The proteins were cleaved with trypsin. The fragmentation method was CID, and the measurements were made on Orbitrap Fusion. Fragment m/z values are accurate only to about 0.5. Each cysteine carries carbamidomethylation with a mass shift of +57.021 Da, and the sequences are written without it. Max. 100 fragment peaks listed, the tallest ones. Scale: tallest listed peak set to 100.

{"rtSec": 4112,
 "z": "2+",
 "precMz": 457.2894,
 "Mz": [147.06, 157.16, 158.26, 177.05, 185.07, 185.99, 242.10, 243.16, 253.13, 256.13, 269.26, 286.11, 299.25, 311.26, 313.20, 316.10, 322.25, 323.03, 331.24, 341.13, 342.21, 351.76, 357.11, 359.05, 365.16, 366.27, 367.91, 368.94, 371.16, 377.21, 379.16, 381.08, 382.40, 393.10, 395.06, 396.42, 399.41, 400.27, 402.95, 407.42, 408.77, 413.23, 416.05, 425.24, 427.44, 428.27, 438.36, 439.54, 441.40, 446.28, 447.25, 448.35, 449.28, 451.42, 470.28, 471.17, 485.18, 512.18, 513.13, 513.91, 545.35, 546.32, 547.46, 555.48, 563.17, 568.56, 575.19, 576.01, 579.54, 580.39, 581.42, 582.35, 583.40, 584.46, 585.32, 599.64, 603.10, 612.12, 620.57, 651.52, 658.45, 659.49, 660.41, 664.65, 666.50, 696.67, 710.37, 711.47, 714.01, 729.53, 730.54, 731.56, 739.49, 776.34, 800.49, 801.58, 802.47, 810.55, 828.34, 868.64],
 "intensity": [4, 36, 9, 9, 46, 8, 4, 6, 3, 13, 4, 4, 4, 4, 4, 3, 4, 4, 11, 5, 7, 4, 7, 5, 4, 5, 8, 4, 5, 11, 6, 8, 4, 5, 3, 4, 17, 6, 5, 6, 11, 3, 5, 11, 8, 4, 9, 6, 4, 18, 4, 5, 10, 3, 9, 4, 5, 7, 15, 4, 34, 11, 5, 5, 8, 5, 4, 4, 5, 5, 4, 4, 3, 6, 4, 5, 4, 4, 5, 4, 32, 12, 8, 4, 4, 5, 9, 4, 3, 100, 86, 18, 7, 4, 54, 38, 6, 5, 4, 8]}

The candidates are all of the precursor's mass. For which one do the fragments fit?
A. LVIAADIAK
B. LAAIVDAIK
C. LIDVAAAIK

The answer is B, LAAIVDAIK. Series b and y, matched ions: 7 for A, 13 for B and 8 for C.

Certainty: firm
Annotation: 147.06 = y(1)+, 331.24 = y(3)+, 446.28 = y(4)+, 545.35 = y(5)+, 658.45 = y(6)+, 729.53 = y(7)+, 800.49 = y(8)+, 185.07 = b(2)+, 256.13 = b(3)+, 243.16 = y(2)-NH3+, 313.20 = y(3)-H2O+, 157.16 = a(2)+, 447.25 = y(4)+ isotope, 546.32 = y(5)+ isotope, 659.49 = y(6)+ isotope